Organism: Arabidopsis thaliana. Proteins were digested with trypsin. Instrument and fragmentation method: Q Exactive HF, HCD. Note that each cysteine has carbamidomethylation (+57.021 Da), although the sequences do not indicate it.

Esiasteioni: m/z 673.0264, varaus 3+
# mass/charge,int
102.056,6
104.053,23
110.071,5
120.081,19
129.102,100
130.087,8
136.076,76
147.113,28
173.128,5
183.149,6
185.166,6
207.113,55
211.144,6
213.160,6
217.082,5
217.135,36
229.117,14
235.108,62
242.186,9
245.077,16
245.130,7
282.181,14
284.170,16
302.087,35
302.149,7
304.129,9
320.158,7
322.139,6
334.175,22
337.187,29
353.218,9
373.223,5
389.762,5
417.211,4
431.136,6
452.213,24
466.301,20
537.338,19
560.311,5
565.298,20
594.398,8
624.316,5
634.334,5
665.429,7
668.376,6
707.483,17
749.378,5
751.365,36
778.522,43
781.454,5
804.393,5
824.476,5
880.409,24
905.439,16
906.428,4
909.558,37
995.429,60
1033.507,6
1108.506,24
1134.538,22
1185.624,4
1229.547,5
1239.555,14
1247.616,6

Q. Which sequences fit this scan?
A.
* IKPLAALAMIDEGELDW[Trp->Kynurenin]K | 90%

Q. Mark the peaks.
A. 147.113: y1, 337.187: y2, 452.213: y3, 565.298: y4, 751.365: y6, 880.409: y7, 995.429: y8, 1108.506: y9, 1239.555: y10, 242.186: b2, 594.398: b6, 707.483: b7, 778.522: b8, 389.762: b8 2+, 909.558: b9, 129.102: y1-H2O, 130.087: y1-NH3, 320.158: y2-NH3, 282.181: int(PLA), 353.218: int(PLAA), 466.301: int(PLAAL), 537.338: int(PLAALA), 102.056: Imm-E, 104.053: Imm-M

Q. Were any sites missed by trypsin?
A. Zero missed sites.

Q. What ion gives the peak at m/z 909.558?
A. m/z 909.558 is assigned as b9, that is, the first 9 residues (IKPLAALAM), charge 1+.

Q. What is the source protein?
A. Soluble inorganic pyrophosphatase 6, chloroplastic (PPA6, Q9LXC9), residues 195 to 212 (shared; other genes: 1).